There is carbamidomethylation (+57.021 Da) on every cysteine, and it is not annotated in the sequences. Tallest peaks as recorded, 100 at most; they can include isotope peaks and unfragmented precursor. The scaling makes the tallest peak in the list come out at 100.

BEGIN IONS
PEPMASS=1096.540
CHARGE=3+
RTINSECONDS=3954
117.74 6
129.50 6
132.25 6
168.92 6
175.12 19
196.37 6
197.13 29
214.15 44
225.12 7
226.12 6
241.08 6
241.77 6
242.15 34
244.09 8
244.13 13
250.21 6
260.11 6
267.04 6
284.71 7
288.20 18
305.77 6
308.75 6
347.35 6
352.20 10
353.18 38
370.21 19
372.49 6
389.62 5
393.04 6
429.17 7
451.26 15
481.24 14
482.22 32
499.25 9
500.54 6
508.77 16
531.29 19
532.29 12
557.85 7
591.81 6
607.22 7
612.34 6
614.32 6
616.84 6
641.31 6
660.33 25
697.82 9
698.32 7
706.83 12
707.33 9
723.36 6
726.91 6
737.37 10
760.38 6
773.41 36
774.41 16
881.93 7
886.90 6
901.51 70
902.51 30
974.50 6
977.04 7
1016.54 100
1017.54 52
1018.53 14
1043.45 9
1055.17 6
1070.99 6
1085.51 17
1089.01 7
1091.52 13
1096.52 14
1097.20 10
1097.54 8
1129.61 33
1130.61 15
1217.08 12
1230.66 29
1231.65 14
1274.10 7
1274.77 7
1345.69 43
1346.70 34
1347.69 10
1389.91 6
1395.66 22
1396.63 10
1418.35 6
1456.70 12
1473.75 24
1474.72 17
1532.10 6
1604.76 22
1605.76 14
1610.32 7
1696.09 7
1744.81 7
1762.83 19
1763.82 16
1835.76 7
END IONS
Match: QLQELEDKQNADISAMQDTIN(+0.98)KLENELR
Assignment confidence: confident, 99%
Modifications: deamidation on N21 | Chemical formula: C136H227N39O53S | Theoretical neutral mass: 3286.5987 Da | Matched intensity: 62% | Bond coverage: 17 of 27 | Protein's organism: Homo sapiens | Residues the ladder does not order: Q1-L2, E6-D12, S14-M16, N25-E26
Peak assignments:
y1: 175.12
y2: 288.20
y4: 531.29
y5: 660.33
y6: 773.41
y7: 901.51
y7^2: 451.26
y8: 1016.54
y8^2: 508.77
y9: 1129.61
y10: 1230.66
y11: 1345.69
y12: 1473.75
y12^2: 737.37
y15^2: 881.93
b2: 242.15
b3: 370.21
b4: 499.25
b5: 612.34
b12^2: 706.83
b2-NH3: 225.12
b3-H2O: 352.20
b3-NH3: 353.18
b4-H2O: 481.24
b4-NH3: 482.22
b6-H2O: 723.36
b12-H2O^2: 697.82
b19-H2O^2: 1070.99
a2: 214.15
internal QD: 244.09
internal DK: 244.13
internal MQ: 260.11
internal QNAD: 429.17
y4 M+1: 532.29
b12-H2O^2 M+1: 698.32
b12^2 M+1: 707.33
y7 M+1: 902.51
y8 M+1: 1017.54
y11 M+1: 1346.70

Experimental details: The specimen is from Homo sapiens. Experimental condition: clinical group: histologically normal; time: adult; material: spinal cord; extract: basic reversed-phase peptide fractionation; method: basic reversed-phase fractionation, LTQ Orbitrap Elite; fraction: 24. Digestion protease: trypsin. Ion dissociation was performed by HCD.